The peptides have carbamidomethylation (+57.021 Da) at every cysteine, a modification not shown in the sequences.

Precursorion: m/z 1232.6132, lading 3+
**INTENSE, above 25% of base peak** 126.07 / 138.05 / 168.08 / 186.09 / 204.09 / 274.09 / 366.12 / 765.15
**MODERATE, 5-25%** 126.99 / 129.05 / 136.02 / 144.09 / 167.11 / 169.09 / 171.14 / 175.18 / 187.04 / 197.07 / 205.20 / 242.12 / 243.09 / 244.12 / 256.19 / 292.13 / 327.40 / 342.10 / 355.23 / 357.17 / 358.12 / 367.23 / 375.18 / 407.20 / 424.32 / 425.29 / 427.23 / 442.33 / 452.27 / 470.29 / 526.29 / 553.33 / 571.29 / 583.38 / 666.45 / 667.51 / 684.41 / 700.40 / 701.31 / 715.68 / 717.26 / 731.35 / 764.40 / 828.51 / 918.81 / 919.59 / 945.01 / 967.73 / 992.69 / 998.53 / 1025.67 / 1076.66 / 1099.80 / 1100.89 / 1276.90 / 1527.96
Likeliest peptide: none found
Measured neutral mass: 3694.818 Da

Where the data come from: Origin (species): Homo sapiens. Sample details: material: fresh frozen brain tissue; clinical group: normal brain. These spectra were measured on Orbitrap Fusion Lumos. Fragments were measured at unit resolution, so match them within 0.5 m/z.